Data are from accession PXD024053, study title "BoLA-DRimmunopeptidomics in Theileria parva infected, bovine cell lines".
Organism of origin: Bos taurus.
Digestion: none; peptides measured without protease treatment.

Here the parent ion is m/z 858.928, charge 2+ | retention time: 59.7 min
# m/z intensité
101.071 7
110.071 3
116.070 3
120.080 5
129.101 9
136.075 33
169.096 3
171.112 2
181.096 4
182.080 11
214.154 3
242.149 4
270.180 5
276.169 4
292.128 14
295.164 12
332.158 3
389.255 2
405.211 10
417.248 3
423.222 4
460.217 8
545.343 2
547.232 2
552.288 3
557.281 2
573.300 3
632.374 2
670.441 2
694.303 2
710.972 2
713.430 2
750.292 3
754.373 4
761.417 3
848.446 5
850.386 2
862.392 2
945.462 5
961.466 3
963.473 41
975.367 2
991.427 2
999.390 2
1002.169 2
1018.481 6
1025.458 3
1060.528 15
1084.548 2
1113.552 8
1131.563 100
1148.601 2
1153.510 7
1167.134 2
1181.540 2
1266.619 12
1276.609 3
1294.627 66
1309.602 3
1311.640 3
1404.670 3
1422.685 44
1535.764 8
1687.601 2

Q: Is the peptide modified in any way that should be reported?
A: No, there is none to report.

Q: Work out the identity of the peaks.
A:
ion	m/z
y1	182.08
y2	295.16
y3	423.22
y6	754.37
b2	171.11
b3	270.18
b4	417.25
b5	545.34
b6	632.37
b7	761.42
b8	848.45
b9	963.47
b10	1060.53
b11	1131.56
b12	1294.63
b13	1422.69
b14	1535.76
y3-H2O	405.21
b9-H2O	945.46
b11-H2O	1113.55
b11-H2O++	557.28
b12-H2O	1276.61
b13-H2O	1404.67
a4	389.26
internal-PA	169.10
internal-QL-CO	214.15
internal-QL	242.15
internal-FK	276.17
internal-YQ	292.13
internal-PAY	332.16
internal-PAYQ	460.22
internal-PAYQL	573.30
Q immonium	101.07
F immonium	120.08
Y immonium	136.08

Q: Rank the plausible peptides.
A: IGVFKSESDPAYQLY
Conf.: 0.99

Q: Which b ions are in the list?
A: b2, b3, b4, b5, b6, b7, b8, b9, b10, b11, b12, b13 and b14.

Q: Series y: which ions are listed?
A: y1, y2, y3 and y6.

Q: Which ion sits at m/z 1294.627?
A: Ion: b12. m/z: 1294.627. Corresponds to the first 12 residues (IGVFKSESDPAY), charge 1+.